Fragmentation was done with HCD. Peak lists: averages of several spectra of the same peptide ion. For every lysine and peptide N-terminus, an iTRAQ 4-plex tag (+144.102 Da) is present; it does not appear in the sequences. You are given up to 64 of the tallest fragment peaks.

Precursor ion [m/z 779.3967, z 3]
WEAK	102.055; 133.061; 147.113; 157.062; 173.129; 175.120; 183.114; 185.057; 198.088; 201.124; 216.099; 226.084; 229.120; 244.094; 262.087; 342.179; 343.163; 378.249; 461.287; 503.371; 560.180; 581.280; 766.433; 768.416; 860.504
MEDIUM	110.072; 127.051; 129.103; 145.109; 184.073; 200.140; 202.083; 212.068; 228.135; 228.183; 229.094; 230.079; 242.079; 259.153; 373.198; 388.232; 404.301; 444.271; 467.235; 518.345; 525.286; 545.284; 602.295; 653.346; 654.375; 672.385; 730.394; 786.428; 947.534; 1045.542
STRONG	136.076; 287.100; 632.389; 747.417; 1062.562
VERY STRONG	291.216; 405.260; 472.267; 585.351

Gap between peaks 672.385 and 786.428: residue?
Difference 114.043, in line with asparagine (N) (residue mass 114.043).

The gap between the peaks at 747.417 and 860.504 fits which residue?
The step is 113.087; leucine or isoleucine (L/I) has residue mass 113.084 and matches it.

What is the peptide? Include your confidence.
NNVISNM[Oxidation]NNIDSIDNINK - 0.99

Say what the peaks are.
- whole tag, 145.109
- internal IS-CO, 173.129
- internal IS-H2O, 183.114
- internal SN-H2O, 184.073
- internal NI-CO, 200.140
- internal IS, 201.124
- internal SN, 202.083
- internal NI, 228.135
- internal NN, 229.094
- internal ID, 229.120
- internal DN, 230.079
- b1, 259.153
- internal NM[Oxidation], 262.087
- y1, 291.216
- internal NNI, 342.179
- internal NID, 343.163
- b2, 373.198
- y2-NH3, 388.232
- y2, 405.260
- a3, 444.271
- b3, 472.267
- y3, 518.345
- b4, 585.351
- y4, 632.389
- b5-H2O, 654.375
- b5, 672.385
- y5-NH3, 730.394
- y5, 747.417
- b6-H2O, 768.416
- b6, 786.428
- y6, 860.504
- y7, 947.534
- y8-NH3, 1045.542
- y8, 1062.562

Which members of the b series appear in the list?
b1, b2, b3, b4, b5 and b6.

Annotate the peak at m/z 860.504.
The peak at m/z 860.504 is y6: the last 6 residues (IDNINK), charge 1+.

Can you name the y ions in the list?
y1, y2, y3, y4, y5, y6, y7 and y8.